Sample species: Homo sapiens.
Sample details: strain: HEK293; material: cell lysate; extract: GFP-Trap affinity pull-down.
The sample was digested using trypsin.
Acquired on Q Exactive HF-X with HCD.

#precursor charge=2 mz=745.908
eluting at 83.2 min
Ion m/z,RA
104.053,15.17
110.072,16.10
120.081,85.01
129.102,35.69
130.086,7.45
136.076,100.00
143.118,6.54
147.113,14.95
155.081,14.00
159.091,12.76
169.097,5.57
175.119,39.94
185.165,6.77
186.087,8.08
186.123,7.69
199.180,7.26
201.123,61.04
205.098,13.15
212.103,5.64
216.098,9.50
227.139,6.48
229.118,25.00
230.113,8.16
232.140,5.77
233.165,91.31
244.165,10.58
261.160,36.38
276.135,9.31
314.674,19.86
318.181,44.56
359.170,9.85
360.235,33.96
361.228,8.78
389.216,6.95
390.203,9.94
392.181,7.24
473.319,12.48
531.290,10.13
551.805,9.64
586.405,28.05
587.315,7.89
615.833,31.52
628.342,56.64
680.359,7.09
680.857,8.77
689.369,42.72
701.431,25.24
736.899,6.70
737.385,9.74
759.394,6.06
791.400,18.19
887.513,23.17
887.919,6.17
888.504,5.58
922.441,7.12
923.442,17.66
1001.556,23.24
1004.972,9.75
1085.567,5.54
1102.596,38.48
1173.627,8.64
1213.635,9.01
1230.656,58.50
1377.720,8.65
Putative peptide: IFGATNWDLIGRK - 99%
Mods: none
Chemical formula: C69H107N19O18
Backbone bonds with an ion: 11 of 12
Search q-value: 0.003
Protein: Protein RCC2 (RCC2, Q9P258)
Location: 108-120
Neutral mass: 1489.801 Da
Residues the ladder does not order: G11-R12
Fragment assignments: {"120.081": "F immonium", "129.102": "y(1)-H2O", "130.086": "y(1)-NH3", "147.113": "y(1)", "159.091": "W immonium", "201.123": "int. DL-CO", "205.098": "int. FG", "212.103": "int. GAT-H2O", "216.098": "int. TN", "229.118": "int. DL", "230.113": "int. GAT", "233.165": "a(2)", "261.160": "b(2)", "276.135": "int. FGA", "318.181": "b(3)", "360.235": "y(3)", "389.216": "b(4)", "473.319": "y(4)", "551.805": "y(9)^2", "586.405": "y(5)", "587.315": "y(10)^2", "615.833": "y(11)^2", "680.359": "y(12)-H2O^2", "680.857": "y(12)-NH3^2", "689.369": "y(12)^2", "701.431": "y(6)", "736.899": "parent-H2O^2", "737.385": "parent-NH3^2", "887.513": "y(7)", "1001.556": "y(8)", "1085.567": "y(9)-NH3", "1102.596": "y(9)", "1173.627": "y(10)", "1213.635": "y(11)-NH3", "1230.656": "y(11)", "1377.720": "y(12)"}